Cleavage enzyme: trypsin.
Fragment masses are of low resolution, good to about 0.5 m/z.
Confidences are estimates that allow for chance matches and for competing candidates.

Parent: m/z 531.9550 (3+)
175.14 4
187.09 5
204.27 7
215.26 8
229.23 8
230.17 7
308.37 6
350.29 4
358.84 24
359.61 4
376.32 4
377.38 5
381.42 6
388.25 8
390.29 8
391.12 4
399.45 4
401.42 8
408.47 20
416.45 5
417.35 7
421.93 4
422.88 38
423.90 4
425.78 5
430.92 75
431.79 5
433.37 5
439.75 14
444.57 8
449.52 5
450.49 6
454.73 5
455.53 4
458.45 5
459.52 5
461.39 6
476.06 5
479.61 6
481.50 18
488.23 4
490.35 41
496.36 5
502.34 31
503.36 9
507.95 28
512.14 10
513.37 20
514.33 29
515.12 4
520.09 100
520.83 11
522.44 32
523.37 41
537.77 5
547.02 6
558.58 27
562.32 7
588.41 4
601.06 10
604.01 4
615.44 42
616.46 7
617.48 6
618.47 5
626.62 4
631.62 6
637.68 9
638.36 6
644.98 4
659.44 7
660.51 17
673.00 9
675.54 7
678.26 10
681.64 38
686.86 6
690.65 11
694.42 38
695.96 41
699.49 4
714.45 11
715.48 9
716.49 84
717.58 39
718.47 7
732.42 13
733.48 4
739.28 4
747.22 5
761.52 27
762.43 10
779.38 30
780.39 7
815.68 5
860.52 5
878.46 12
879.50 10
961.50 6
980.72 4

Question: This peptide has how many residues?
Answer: 15 residues long.

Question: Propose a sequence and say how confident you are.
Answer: LTQGDYTVTINLAGK
Match confidence: confident, 99%

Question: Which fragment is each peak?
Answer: 716.49 [y7]; 430.92 [b8-H2O^2]; 615.44 [y6]; 490.35 [b9^2]; 695.96 [b13^2]; 717.58 [y7 M+1]; 502.34 [y5]; 779.38 [b7]; 358.84 [y7^2]; 408.47 [y8^2]; 481.50 [b9-H2O^2]; 660.51 [b12^2]; 439.75 [b8^2]; 878.46 [b8]; 690.65 [y13^2]; 678.26 [b6]; 503.36 [y5 M+1]; 215.26 [b2]; 388.25 [y4]; 616.46 [y6 M+1]; 780.39 [b7 M+1]; 204.27 [y2]; 815.68 [y8]

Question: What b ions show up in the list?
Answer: b2, b6, b7, b8, b9, b12 and b13.

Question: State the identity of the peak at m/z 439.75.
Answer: m/z 439.75: b8^2, the first 8 residues (LTQGDYTV), charge 2+.

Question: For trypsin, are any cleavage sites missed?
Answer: No site was missed.